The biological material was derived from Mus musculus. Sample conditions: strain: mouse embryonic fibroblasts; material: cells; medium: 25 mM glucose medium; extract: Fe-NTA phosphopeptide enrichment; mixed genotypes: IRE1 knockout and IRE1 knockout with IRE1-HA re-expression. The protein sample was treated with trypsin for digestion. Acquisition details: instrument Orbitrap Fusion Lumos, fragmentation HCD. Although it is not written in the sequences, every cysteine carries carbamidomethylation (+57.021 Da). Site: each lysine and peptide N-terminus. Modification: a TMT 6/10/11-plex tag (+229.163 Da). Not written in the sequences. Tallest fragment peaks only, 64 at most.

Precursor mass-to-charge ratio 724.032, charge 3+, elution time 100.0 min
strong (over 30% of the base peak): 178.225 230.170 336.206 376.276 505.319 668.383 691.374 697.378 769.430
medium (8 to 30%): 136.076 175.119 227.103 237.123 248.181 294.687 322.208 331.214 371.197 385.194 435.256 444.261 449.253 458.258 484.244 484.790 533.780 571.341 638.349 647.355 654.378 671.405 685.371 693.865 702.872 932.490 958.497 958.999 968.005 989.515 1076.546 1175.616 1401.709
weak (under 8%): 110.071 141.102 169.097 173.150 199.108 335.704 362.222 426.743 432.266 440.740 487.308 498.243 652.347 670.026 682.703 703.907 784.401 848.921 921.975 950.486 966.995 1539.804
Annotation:
| m/z | ion |
|---|---|
| 336.206 | b4-H3PO4 2+ |
| 691.374 | parent-H3PO4 3+ |
| 230.170 | tag ion |
| 376.276 | y1 |
| 505.319 | y2 |
| 769.430 | y4 |
| 668.383 | y3 |
| 1076.546 | y7 |
| 1401.709 | y10 |
| 331.214 | b1 |
| 671.405 | b4-H3PO4 |
| 136.076 | imm Y |
| 449.253 | b6-H3PO4 2+ |
| 989.515 | y6 |
| 1175.616 | y8 |
| 385.194 | b4 2+ |
| 294.687 | b3 2+ |
| 702.872 | b11-H3PO4 2+ |
| 932.490 | y5 |
| 227.103 | int. PE |
| 571.341 | b3-NH3 |
| 432.266 | b2 |
| 498.243 | b6 2+ |
| 784.401 | b12-H3PO4 2+ |
| 199.108 | int. PE-CO |
| 848.921 | b13-H3PO4 2+ |
| 652.347 | b10-H3PO4 2+ |
| 487.308 | y2-H2O |
Putative IDs:
- TTRT[Phospho]PEVSGYTYEK - 99%
Modified residues: phosphorylation on T4
Explained intensity: 64%
From protein: Microtubule-associated protein 1B (Map1b, P14873)
Precursor neutral mass: 2169.074 Da